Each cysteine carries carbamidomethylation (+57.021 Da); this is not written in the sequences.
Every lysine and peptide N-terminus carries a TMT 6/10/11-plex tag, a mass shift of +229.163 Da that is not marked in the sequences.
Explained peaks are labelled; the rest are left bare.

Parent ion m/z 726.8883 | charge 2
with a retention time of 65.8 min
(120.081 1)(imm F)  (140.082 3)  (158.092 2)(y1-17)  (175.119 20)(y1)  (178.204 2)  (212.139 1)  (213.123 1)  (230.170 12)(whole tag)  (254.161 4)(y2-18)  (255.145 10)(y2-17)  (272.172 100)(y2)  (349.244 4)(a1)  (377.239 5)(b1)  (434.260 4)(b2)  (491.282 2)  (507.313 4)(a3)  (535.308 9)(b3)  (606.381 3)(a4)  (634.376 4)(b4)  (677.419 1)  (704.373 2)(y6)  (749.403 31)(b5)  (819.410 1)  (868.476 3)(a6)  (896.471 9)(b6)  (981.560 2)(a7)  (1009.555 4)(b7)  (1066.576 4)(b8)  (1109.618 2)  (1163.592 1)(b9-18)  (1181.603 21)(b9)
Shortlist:
1) FGTVDFLGDPR: secure, 99%
Formula: C64[13C]4H102N15[15N]O19; Bonds covered: 10 of 10; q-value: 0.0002; Observed mass: 1451.762 Da; Residues whose order the peaks leave open: none

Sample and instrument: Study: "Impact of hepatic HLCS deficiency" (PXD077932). The sample under study is from Mus musculus. Sample conditions: run type: fraction series; material: liver; genotype: Hlcs floxed; time: 24 h fasted; tmt mix: eGFP-injected control and iCre-injected Hlcs liver knockout; fraction: 7. Proteolysis was carried out with trypsin. Which instrument and fragmentation? Orbitrap Fusion Lumos and HCD.